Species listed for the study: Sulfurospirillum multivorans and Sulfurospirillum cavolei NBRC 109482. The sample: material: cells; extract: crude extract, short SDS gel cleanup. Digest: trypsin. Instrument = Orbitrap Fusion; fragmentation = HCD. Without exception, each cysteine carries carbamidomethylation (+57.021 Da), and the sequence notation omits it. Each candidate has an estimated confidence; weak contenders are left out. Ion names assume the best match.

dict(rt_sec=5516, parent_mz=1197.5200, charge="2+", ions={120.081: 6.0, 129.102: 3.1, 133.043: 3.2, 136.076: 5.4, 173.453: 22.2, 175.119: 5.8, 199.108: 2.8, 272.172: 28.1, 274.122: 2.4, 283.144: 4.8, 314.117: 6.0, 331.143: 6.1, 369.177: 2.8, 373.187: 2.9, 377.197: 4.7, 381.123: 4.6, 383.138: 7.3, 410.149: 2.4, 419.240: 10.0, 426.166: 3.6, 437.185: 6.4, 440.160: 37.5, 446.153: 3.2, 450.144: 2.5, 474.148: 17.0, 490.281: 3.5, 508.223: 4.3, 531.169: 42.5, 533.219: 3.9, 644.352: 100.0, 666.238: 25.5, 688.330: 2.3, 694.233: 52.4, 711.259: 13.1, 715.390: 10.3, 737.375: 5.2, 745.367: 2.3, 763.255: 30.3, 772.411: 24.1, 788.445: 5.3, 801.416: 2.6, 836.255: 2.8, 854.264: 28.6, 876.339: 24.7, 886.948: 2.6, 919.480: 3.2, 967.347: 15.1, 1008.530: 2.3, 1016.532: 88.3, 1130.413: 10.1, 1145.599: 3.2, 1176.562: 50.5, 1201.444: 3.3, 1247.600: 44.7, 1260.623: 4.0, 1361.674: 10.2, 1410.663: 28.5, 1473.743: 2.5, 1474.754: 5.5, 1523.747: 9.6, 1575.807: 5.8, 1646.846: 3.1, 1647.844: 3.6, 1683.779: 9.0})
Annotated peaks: imm. F 120.081, a1 133.043, imm. Y 136.076, y1 175.119, y2 272.172, b2 274.122, b3 331.143, int PQF 373.187, int CGY 381.123, y3 419.240, int YCL 437.185, int CLYA 508.223, y5 644.352, b6 711.259, y6 715.390, y7 772.411, y8 919.480, y9 1016.532, y10 1176.562, y11 1247.600, y12 1410.663, y13 1523.747, y14 1683.779
Candidates:
  CIGCGYCLYACPFGAPQFPR (99%)
Elemental formula: C106H152N28O28S4
Precursor error: +1.7 ppm
Bonds covered: 15 of 19
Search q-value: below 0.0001
Precursor neutral mass: 2393.025 Da
Order not fixed by the main ion series: C1-I2, C4-Y6, P16-Q17